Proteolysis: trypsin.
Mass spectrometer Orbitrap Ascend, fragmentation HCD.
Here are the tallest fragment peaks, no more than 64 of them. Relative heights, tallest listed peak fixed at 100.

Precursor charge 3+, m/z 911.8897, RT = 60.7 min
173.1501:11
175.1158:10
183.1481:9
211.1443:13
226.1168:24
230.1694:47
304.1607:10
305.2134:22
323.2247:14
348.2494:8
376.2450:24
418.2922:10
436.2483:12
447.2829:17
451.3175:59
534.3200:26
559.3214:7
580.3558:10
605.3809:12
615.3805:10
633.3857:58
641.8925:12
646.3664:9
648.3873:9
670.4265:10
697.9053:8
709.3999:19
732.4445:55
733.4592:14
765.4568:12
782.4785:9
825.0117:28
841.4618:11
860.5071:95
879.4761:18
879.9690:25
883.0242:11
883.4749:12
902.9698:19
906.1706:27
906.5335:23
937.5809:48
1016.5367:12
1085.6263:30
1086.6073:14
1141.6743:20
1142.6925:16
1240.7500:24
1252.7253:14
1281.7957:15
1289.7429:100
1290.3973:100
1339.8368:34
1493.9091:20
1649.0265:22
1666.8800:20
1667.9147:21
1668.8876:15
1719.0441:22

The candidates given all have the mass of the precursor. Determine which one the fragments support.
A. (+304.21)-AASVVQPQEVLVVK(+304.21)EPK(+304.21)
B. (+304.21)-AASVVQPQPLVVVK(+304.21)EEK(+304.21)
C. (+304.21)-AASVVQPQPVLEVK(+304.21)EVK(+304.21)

Answer: B
Matched b and y ions stand at 10 for A, 15 for B and 12 for C.

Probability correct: 99%
Annotation: b6 = 860.51 | y1 = 451.32 | b4 = 633.39 | b5 = 732.44 | y11++ = 937.58 | y6 = 1339.84 | b8 = 1085.63 | y9++ = 825.01 | b3 = 534.32 | b1 = 376.25 | y5 = 1240.75 | cleaved tag = 305.21 | y9 = 1649.03 | b12 = 1493.91 | y3 = 709.40 | b2 = 447.28 | y2 = 580.36 | y6++ = 670.43 | b4-H2O = 615.38 | a1 = 348.25